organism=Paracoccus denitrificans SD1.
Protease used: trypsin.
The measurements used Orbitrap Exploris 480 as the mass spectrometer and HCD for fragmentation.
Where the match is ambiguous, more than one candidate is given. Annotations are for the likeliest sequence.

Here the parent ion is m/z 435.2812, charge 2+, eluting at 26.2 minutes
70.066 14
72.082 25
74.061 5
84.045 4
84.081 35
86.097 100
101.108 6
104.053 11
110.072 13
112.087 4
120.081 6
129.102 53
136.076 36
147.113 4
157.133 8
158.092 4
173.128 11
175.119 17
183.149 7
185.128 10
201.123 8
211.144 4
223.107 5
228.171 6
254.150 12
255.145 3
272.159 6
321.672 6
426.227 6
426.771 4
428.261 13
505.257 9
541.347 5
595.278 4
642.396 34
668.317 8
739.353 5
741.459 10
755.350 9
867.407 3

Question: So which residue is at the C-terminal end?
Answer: R (arginine).

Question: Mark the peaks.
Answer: y1 at 175.119, y4 at 428.261, y5 at 541.347, y6 at 642.396, y7 at 741.459, b2 at 228.171, y1-NH3 at 158.092, y2-NH3 at 255.145, b2-NH3 at 211.144, a1 at 101.108, parent-NH3++ at 426.771, int(VT-CO) at 173.128, int(VT) at 201.123, int(GVP) at 254.150, int(TLG) at 272.159, P immonium at 70.066, V immonium at 72.082, T immonium at 74.061, K-NH3 immonium at 84.081, L/I immonium at 86.097, R-NH3 immonium at 112.087

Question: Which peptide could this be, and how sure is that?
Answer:
- KVTLGVPR, 99%